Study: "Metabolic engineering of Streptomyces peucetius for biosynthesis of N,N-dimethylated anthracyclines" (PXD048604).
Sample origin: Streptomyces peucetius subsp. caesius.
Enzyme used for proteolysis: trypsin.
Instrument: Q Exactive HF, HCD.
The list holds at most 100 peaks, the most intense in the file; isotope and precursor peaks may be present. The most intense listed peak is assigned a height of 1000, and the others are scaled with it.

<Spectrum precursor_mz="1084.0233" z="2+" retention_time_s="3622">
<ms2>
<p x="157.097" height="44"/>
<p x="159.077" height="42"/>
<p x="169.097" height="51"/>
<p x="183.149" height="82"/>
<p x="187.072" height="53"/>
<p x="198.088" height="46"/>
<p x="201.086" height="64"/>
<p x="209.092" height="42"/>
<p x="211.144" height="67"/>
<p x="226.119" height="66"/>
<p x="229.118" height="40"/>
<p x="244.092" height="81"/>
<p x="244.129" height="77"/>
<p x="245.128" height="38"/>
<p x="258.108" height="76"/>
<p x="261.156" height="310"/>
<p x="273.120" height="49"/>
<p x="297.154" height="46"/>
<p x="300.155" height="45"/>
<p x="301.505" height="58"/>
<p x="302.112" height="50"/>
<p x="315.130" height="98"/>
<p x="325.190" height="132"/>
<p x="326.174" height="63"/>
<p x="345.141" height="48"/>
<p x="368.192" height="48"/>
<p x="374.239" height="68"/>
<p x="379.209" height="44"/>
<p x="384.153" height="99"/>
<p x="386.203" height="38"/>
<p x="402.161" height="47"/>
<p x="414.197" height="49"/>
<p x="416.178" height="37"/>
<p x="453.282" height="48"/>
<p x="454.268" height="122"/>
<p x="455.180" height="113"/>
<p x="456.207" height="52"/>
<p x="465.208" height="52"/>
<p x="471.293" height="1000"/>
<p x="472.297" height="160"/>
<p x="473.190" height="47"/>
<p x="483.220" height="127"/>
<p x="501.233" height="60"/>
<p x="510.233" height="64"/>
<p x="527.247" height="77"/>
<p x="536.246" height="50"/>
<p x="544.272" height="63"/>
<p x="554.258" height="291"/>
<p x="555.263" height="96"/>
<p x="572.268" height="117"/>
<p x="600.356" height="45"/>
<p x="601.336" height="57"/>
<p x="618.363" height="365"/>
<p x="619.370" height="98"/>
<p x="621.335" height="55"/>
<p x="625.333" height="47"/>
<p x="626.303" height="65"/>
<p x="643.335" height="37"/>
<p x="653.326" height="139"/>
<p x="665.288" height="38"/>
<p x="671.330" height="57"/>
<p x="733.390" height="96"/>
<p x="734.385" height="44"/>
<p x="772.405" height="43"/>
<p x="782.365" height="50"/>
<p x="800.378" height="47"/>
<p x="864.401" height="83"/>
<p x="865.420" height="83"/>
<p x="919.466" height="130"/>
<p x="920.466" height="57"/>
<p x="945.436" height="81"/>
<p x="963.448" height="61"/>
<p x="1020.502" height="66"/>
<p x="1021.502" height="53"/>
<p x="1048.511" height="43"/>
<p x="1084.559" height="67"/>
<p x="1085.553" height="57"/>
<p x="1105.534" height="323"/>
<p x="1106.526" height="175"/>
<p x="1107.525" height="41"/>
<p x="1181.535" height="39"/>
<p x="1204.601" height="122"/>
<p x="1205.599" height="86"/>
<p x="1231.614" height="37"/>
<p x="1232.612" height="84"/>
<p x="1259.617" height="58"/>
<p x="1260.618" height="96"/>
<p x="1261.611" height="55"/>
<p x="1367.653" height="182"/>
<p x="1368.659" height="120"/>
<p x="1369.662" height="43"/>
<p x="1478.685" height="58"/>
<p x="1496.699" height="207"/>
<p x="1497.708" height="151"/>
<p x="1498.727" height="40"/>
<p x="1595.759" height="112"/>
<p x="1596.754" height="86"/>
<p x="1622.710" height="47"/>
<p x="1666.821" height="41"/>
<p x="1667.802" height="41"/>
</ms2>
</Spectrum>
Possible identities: {"VGTGGEAVEYVGEWDFPLNK": 0.99}
Modifications: none; Formula: C99H143N23O32; Theoretical neutral mass: 2166.0269 Da; Error: +2.4 ppm; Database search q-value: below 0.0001; Protein: Aminoacyltransferase (OGH68_18515, A0ABY6I980); Residues: 340-359; Organism: Streptomyces peucetius; Order not shown by the fragments: V1-G2, T3-E6, N19-K20
Interpreted peaks:
471.293,y4
618.363,y5
1105.534,y9
261.156,y2
554.258,b7-H2O
1496.699,y12
1367.653,y11
472.297,y4 iso1
1497.708,y12 iso1
653.326,b8-H2O
325.190,int PLN
919.466,y7
483.220,b6-H2O
454.268,y4-NH3
1204.601,y10
1368.659,y11 iso1
572.268,b7
1595.759,y13
619.370,y5 iso1
315.130,int GGEA
555.263,b7-H2O iso1
733.390,y6
1596.754,y13 iso1
1205.599,y10 iso1
183.149,int PL-CO
244.092,int GGE
945.436,b10-H2O
244.129,y2-NH3
258.108,int GEA
374.239,y3
211.144,int PL
201.086,int EA
544.272,a7
963.448,b10
501.233,b6
1478.685,y12-H2O
601.336,y5-NH3
920.466,y7 iso1
671.330,b8
187.072,int GE
302.112,int WD
782.365,b9-H2O
273.120,int GTGG
345.141,int TGGE
453.282,y4-H2O
800.378,b9
297.154,b4-H2O
300.155,int EAV
157.097,b2
1048.511,y8
1369.662,y11 iso2
159.077,int GT
1666.821,y14
229.118,int VE
245.128,int FP